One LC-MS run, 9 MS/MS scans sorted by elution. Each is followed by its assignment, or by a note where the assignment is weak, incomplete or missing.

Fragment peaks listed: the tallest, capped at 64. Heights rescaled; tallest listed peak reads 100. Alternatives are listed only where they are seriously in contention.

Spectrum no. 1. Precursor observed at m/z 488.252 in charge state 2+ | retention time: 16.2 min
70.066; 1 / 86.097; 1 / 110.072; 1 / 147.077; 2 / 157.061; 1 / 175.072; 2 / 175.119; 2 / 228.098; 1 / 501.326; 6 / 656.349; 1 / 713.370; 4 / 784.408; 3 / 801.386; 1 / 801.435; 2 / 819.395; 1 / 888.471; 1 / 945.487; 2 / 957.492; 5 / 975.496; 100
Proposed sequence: SSAGGDRLGR
Probability: 90%
Explained intensity: 93% | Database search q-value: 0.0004
Assigned peaks:
70.066; 1 ? / 86.097; 1 imm. L/I / 110.072; 1 ? / 147.077; 2 a2 / 157.061; 1 b2-H2O / 175.072; 2 b2 / 175.119; 2 y1 / 228.098; 1 b3-H2O / 501.326; 6 y4 / 656.349; 1 y6-NH3 / 713.370; 4 y7-NH3 / 784.408; 3 y8-NH3 / 801.386; 1 b9 / 801.435; 2 y8 / 819.395; 1 ? / 888.471; 1 y9 / 945.487; 2 ? / 957.492; 5 ? / 975.496; 100 precursor

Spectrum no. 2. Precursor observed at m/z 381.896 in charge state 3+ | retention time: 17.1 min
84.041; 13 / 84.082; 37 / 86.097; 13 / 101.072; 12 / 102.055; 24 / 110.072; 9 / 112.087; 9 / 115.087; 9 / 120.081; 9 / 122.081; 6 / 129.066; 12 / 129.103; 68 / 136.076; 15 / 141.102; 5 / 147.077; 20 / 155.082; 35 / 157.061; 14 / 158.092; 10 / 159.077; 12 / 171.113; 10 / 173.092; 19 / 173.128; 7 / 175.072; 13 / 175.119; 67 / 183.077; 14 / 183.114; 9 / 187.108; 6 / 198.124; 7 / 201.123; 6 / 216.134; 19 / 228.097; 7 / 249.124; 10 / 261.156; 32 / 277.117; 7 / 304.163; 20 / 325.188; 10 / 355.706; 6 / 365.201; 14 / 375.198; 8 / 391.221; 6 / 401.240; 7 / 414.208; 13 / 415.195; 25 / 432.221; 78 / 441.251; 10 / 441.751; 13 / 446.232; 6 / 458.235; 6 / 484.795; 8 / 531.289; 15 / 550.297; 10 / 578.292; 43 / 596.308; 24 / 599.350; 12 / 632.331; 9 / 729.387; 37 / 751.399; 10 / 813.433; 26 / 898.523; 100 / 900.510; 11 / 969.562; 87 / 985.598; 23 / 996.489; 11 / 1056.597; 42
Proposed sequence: SAAVERARKR
Probability: 60%
Assigned peaks:
84.041; 13 ? / 84.082; 37 imm. K-NH3 / 86.097; 13 ? / 101.072; 12 ? / 102.055; 24 imm. E / 110.072; 9 ? / 112.087; 9 imm. R-NH3 / 115.087; 9 ? / 120.081; 9 ? / 122.081; 6 ? / 129.066; 12 ? / 129.103; 68 ? / 136.076; 15 ? / 141.102; 5 ? / 147.077; 20 ? / 155.082; 35 ? / 157.061; 14 ? / 158.092; 10 y1-NH3 / 159.077; 12 b2 / 171.113; 10 ? / 173.092; 19 ? / 173.128; 7 ? / 175.072; 13 ? / 175.119; 67 y1 / 183.077; 14 ? / 183.114; 9 ? / 187.108; 6 ? / 198.124; 7 ? / 201.123; 6 ? / 216.134; 19 ? / 228.097; 7 ? / 249.124; 10 ? / 261.156; 32 ? / 277.117; 7 ? / 304.163; 20 ? / 325.188; 10 ? / 355.706; 6 ? / 365.201; 14 ? / 375.198; 8 ? / 391.221; 6 ? / 401.240; 7 ? / 414.208; 13 ? / 415.195; 25 ? / 432.221; 78 ? / 441.251; 10 ? / 441.751; 13 ? / 446.232; 6 ? / 458.235; 6 ? / 484.795; 8 y8-NH3++ / 531.289; 15 ? / 550.297; 10 ? / 578.292; 43 ? / 596.308; 24 b6-H2O / 599.350; 12 ? / 632.331; 9 ? / 729.387; 37 ? / 751.399; 10 ? / 813.433; 26 ? / 898.523; 100 ? / 900.510; 11 ? / 969.562; 87 b9 / 985.598; 23 y8 / 996.489; 11 ? / 1056.597; 42 ?

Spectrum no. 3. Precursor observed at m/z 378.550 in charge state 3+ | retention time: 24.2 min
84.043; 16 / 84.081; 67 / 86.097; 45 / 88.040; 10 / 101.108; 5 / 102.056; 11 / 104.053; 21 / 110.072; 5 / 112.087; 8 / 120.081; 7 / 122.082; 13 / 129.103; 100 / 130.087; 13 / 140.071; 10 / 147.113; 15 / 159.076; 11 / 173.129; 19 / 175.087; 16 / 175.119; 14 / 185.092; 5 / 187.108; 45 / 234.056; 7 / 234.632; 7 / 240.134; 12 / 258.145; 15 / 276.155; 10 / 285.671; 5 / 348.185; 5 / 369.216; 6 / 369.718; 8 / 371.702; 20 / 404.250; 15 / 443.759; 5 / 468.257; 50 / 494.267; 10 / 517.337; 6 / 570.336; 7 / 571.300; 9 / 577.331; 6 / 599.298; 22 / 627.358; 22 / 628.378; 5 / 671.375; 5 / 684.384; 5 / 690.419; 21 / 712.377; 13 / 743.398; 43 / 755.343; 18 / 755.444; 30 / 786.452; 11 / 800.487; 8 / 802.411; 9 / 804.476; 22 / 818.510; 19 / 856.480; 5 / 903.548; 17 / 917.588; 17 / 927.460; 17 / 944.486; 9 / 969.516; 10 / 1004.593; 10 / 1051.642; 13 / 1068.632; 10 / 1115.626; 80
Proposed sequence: ETVRMIKEK
Probability: 99%
Explained intensity: 45% | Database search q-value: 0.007
Assigned peaks:
84.043; 16 ? / 84.081; 67 imm. K-NH3 / 86.097; 45 imm. L/I / 88.040; 10 ? / 101.108; 5 imm. K / 102.056; 11 a1 / 104.053; 21 imm. M / 110.072; 5 ? / 112.087; 8 imm. R-NH3 / 120.081; 7 ? / 122.082; 13 ? / 129.103; 100 y1-H2O / 130.087; 13 y1-NH3 / 140.071; 10 ? / 147.113; 15 y1 / 159.076; 11 ? / 173.129; 19 ? / 175.087; 16 ? / 175.119; 14 ? / 185.092; 5 ? / 187.108; 45 ? / 234.056; 7 ? / 234.632; 7 b4-H2O++ / 240.134; 12 ? / 258.145; 15 y2-H2O / 276.155; 10 y2 / 285.671; 5 ? / 348.185; 5 ? / 369.216; 6 ? / 369.718; 8 ? / 371.702; 20 ? / 404.250; 15 y3 / 443.759; 5 y7-NH3++ / 468.257; 50 b4-H2O / 494.267; 10 b8++ / 517.337; 6 y4 / 570.336; 7 ? / 571.300; 9 ? / 577.331; 6 ? / 599.298; 22 b5-H2O / 627.358; 22 ? / 628.378; 5 ? / 671.375; 5 ? / 684.384; 5 ? / 690.419; 21 ? / 712.377; 13 b6-H2O / 743.398; 43 ? / 755.343; 18 ? / 755.444; 30 ? / 786.452; 11 ? / 800.487; 8 ? / 802.411; 9 ? / 804.476; 22 y6 / 818.510; 19 ? / 856.480; 5 ? / 903.548; 17 y7 / 917.588; 17 ? / 927.460; 17 ? / 944.486; 9 ? / 969.516; 10 b8-H2O / 1004.593; 10 y8 / 1051.642; 13 ? / 1068.632; 10 ? / 1115.626; 80 ?

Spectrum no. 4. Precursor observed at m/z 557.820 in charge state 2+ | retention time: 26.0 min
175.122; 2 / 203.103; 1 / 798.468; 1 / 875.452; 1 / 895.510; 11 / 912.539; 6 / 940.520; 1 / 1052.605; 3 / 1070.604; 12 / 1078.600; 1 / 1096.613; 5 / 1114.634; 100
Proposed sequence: TTPTGRIVNR
Probability: 60%
Assigned peaks:
175.122; 2 y1 / 203.103; 1 b2 / 798.468; 1 y7-NH3 / 875.452; 1 ? / 895.510; 11 y8-NH3 / 912.539; 6 y8 / 940.520; 1 b9 / 1052.605; 3 ? / 1070.604; 12 ? / 1078.600; 1 ? / 1096.613; 5 ? / 1114.634; 100 precursor

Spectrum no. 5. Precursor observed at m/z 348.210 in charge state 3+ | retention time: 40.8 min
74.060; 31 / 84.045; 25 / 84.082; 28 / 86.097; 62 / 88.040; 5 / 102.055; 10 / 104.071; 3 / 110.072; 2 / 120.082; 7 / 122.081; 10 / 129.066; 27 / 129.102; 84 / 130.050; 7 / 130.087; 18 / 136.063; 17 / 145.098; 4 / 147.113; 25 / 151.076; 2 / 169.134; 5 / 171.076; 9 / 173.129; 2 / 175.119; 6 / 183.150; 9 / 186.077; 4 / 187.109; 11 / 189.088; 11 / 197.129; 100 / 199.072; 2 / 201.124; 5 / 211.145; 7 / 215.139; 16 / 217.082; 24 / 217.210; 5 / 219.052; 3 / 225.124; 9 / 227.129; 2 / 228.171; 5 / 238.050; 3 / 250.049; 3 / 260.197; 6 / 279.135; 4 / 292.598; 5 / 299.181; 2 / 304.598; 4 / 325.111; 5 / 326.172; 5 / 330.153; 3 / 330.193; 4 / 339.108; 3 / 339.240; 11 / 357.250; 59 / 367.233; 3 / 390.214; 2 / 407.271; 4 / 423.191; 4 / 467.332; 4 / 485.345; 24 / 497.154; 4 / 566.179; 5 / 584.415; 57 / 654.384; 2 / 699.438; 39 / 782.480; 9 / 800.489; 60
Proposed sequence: EITDVKPLK
Probability: 99%
Explained intensity: 69% | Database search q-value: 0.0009
Assigned peaks:
74.060; 31 y1++ / 84.045; 25 imm. E-H2O / 84.082; 28 imm. K-NH3 / 86.097; 62 imm. L/I / 88.040; 5 imm. D / 102.055; 10 a1 / 104.071; 3 ? / 110.072; 2 ? / 120.082; 7 ? / 122.081; 10 ? / 129.066; 27 ? / 129.102; 84 y1-H2O / 130.050; 7 ? / 130.087; 18 y1-NH3 / 136.063; 17 ? / 145.098; 4 ? / 147.113; 25 y1 / 151.076; 2 ? / 169.134; 5 ? / 171.076; 9 ? / 173.129; 2 ? / 175.119; 6 ? / 183.150; 9 PL-CO internal / 186.077; 4 ? / 187.109; 11 ? / 189.088; 11 TD-CO internal / 197.129; 100 ? / 199.072; 2 TD-H2O internal / 201.124; 5 ? / 211.145; 7 PL internal / 215.139; 16 a2 / 217.082; 24 TD internal / 217.210; 5 ? / 219.052; 3 ? / 225.124; 9 b2-H2O / 227.129; 2 ? / 228.171; 5 VK internal / 238.050; 3 ? / 250.049; 3 ? / 260.197; 6 y2 / 279.135; 4 ? / 292.598; 5 ? / 299.181; 2 ? / 304.598; 4 ? / 325.111; 5 ? / 326.172; 5 b3-H2O / 330.153; 3 ? / 330.193; 4 ? / 339.108; 3 ? / 339.240; 11 y3-H2O / 357.250; 59 y3 / 367.233; 3 ? / 390.214; 2 ? / 407.271; 4 ? / 423.191; 4 ? / 467.332; 4 y4-H2O / 485.345; 24 y4 / 497.154; 4 ? / 566.179; 5 ? / 584.415; 57 y5 / 654.384; 2 ? / 699.438; 39 y6 / 782.480; 9 y7-H2O / 800.489; 60 y7

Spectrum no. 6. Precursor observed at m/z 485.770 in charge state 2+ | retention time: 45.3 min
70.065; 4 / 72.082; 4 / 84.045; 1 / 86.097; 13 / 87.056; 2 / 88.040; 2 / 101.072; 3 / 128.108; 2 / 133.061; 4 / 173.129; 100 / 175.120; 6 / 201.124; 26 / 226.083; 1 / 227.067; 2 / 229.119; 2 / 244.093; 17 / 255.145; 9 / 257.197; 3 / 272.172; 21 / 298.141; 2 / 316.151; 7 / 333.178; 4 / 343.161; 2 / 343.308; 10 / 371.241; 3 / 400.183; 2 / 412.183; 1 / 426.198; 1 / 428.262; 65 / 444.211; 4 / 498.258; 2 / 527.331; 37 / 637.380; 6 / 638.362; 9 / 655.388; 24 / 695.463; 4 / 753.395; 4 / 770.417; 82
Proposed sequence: SIDQVGVPR
Probability: 99%
Explained intensity: 92% | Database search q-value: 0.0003
Assigned peaks:
70.065; 4 imm. P / 72.082; 4 imm. V / 84.045; 1 imm. Q-NH3 / 86.097; 13 imm. L/I / 87.056; 2 ? / 88.040; 2 imm. D / 101.072; 3 imm. Q / 128.108; 2 ? / 133.061; 4 ? / 173.129; 100 a2 / 175.120; 6 y1 / 201.124; 26 b2 / 226.083; 1 ? / 227.067; 2 ? / 229.119; 2 ID internal / 244.093; 17 DQ internal / 255.145; 9 y2-NH3 / 257.197; 3 ? / 272.172; 21 y2 / 298.141; 2 b3-H2O / 316.151; 7 b3 / 333.178; 4 ? / 343.161; 2 DQV internal / 343.308; 10 ? / 371.241; 3 y3 / 400.183; 2 DQVG internal / 412.183; 1 ? / 426.198; 1 b4-H2O / 428.262; 65 y4 / 444.211; 4 b4 / 498.258; 2 ? / 527.331; 37 y5 / 637.380; 6 ? / 638.362; 9 y6-NH3 / 655.388; 24 y6 / 695.463; 4 ? / 753.395; 4 y7-NH3 / 770.417; 82 y7

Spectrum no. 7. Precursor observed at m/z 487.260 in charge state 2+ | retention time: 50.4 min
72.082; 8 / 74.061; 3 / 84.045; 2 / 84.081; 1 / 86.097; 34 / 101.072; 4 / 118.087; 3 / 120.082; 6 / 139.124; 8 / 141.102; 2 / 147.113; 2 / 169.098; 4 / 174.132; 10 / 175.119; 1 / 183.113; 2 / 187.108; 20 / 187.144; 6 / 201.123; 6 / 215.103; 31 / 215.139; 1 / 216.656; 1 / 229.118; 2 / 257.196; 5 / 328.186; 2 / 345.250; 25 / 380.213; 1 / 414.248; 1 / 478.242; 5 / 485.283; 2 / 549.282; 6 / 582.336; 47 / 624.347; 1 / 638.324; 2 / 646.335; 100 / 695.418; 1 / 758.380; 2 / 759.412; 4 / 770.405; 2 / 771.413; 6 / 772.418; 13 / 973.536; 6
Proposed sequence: DVIPAVM[Oxidation]GR
Probability: 98%
Explained intensity: 70% | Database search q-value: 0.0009
Assigned peaks:
72.082; 8 imm. V / 74.061; 3 ? / 84.045; 2 ? / 84.081; 1 ? / 86.097; 34 imm. L/I / 101.072; 4 ? / 118.087; 3 ? / 120.082; 6 ? / 139.124; 8 ? / 141.102; 2 PA-CO internal / 147.113; 2 ? / 169.098; 4 PA internal / 174.132; 10 ? / 175.119; 1 y1 / 183.113; 2 ? / 187.108; 20 a2 / 187.144; 6 ? / 201.123; 6 ? / 215.103; 31 b2 / 215.139; 1 ? / 216.656; 1 ? / 229.118; 2 ? / 257.196; 5 ? / 328.186; 2 b3 / 345.250; 25 ? / 380.213; 1 y7++ / 414.248; 1 y4-CH4SO / 478.242; 5 y4 / 485.283; 2 y5-CH4SO / 549.282; 6 y5 / 582.336; 47 y6-CH4SO / 624.347; 1 ? / 638.324; 2 ? / 646.335; 100 y6 / 695.418; 1 y7-CH4SO / 758.380; 2 ? / 759.412; 4 y7 / 770.405; 2 ? / 771.413; 6 ? / 772.418; 13 ? / 973.536; 6 ?

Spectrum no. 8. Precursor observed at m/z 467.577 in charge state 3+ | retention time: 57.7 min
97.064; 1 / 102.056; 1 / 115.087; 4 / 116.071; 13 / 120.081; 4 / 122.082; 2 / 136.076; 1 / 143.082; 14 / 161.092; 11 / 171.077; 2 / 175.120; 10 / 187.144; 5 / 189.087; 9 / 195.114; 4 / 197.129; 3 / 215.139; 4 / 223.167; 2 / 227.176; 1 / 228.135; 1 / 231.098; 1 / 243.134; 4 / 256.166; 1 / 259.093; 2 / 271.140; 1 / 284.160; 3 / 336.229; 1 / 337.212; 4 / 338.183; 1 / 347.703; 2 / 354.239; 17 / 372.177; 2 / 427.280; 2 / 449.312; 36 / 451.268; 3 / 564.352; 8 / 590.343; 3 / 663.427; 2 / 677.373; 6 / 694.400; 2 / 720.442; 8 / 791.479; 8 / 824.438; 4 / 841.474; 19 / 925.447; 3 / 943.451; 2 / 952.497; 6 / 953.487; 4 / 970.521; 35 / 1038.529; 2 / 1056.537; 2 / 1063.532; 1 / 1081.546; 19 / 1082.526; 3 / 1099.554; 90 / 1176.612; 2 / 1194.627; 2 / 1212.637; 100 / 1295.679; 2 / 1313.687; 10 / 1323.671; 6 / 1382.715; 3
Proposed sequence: STIEEFSYIRR
Probability: 99%
Explained intensity: 71% | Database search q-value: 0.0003
Assigned peaks:
97.064; 1 ? / 102.056; 1 imm. E / 115.087; 4 ? / 116.071; 13 ? / 120.081; 4 imm. F / 122.082; 2 ? / 136.076; 1 imm. Y / 143.082; 14 ? / 161.092; 11 a2 / 171.077; 2 b2-H2O / 175.120; 10 y1 / 187.144; 5 TI-CO internal / 189.087; 9 b2 / 195.114; 4 ? / 197.129; 3 TI-H2O internal / 215.139; 4 TI internal / 223.167; 2 ? / 227.176; 1 ? / 228.135; 1 ? / 231.098; 1 EE-CO internal / 243.134; 4 IE internal / 256.166; 1 ? / 259.093; 2 EE internal / 271.140; 1 ? / 284.160; 3 b3-H2O / 336.229; 1 ? / 337.212; 4 ? / 338.183; 1 ? / 347.703; 2 y5++ / 354.239; 17 ? / 372.177; 2 IEE internal / 427.280; 2 y3-NH3 / 449.312; 36 ? / 451.268; 3 ? / 564.352; 8 ? / 590.343; 3 y4-NH3 / 663.427; 2 ? / 677.373; 6 y5-NH3 / 694.400; 2 y5 / 720.442; 8 ? / 791.479; 8 ? / 824.438; 4 y6-NH3 / 841.474; 19 y6 / 925.447; 3 ? / 943.451; 2 ? / 952.497; 6 y7-H2O / 953.487; 4 y7-NH3 / 970.521; 35 y7 / 1038.529; 2 ? / 1056.537; 2 ? / 1063.532; 1 ? / 1081.546; 19 y8-H2O / 1082.526; 3 y8-NH3 / 1099.554; 90 y8 / 1176.612; 2 ? / 1194.627; 2 y9-H2O / 1212.637; 100 y9 / 1295.679; 2 y10-H2O / 1313.687; 10 y10 / 1323.671; 6 ? / 1382.715; 3 ?
Probably mixed in: AAAGVLLYR (2+, m/z 467.28): b2 143.082, b4 271.140, y2 338.183, y3 451.268, y4 564.352, y6 720.442, y7 791.479

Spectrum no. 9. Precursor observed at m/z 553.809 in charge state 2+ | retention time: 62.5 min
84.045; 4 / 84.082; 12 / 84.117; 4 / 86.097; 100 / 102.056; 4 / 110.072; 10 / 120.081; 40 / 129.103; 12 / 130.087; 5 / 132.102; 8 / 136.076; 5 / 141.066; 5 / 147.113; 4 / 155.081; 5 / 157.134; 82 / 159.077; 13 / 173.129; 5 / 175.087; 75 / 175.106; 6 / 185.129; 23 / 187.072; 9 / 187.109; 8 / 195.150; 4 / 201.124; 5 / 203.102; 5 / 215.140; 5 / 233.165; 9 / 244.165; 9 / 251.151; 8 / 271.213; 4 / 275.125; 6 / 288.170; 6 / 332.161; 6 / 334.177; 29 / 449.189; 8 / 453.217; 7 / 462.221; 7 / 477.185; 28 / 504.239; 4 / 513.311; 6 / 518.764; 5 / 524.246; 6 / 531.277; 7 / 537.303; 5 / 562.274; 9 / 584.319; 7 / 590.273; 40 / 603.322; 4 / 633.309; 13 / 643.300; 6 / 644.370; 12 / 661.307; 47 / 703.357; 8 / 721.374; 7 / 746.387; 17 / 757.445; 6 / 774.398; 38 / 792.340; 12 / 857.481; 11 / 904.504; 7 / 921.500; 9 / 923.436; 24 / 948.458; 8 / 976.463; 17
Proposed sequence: TTFIIGETPK
Probability: 99%
Explained intensity: 24% | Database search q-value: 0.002
Assigned peaks:
84.045; 4 imm. E-H2O / 84.082; 12 imm. K-NH3 / 84.117; 4 ? / 86.097; 100 imm. L/I / 102.056; 4 imm. E / 110.072; 10 ? / 120.081; 40 imm. F / 129.103; 12 y1-H2O / 130.087; 5 y1-NH3 / 132.102; 8 ? / 136.076; 5 ? / 141.066; 5 ? / 147.113; 4 y1 / 155.081; 5 ? / 157.134; 82 ? / 159.077; 13 ? / 173.129; 5 ? / 175.087; 75 ? / 175.106; 6 a2 / 185.129; 23 ? / 187.072; 9 ? / 187.109; 8 ? / 195.150; 4 ? / 201.124; 5 ? / 203.102; 5 b2 / 215.140; 5 ? / 233.165; 9 ? / 244.165; 9 y2 / 251.151; 8 ? / 271.213; 4 ? / 275.125; 6 ? / 288.170; 6 ? / 332.161; 6 b3-H2O / 334.177; 29 ? / 449.189; 8 ? / 453.217; 7 ? / 462.221; 7 ? / 477.185; 28 ? / 504.239; 4 ? / 513.311; 6 ? / 518.764; 5 ? / 524.246; 6 ? / 531.277; 7 y5 / 537.303; 5 ? / 562.274; 9 ? / 584.319; 7 ? / 590.273; 40 ? / 603.322; 4 ? / 633.309; 13 ? / 643.300; 6 ? / 644.370; 12 ? / 661.307; 47 ? / 703.357; 8 ? / 721.374; 7 ? / 746.387; 17 ? / 757.445; 6 y7 / 774.398; 38 ? / 792.340; 12 ? / 857.481; 11 ? / 904.504; 7 ? / 921.500; 9 ? / 923.436; 24 ? / 948.458; 8 ? / 976.463; 17 ?

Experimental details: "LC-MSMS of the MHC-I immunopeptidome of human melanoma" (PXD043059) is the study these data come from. Sample origin: Homo sapiens. Experimental condition: extract: MHC class I immunoprecipitated peptides. The analysis was done without digesting the sample with a protease. Acquisition was done on orbitrap.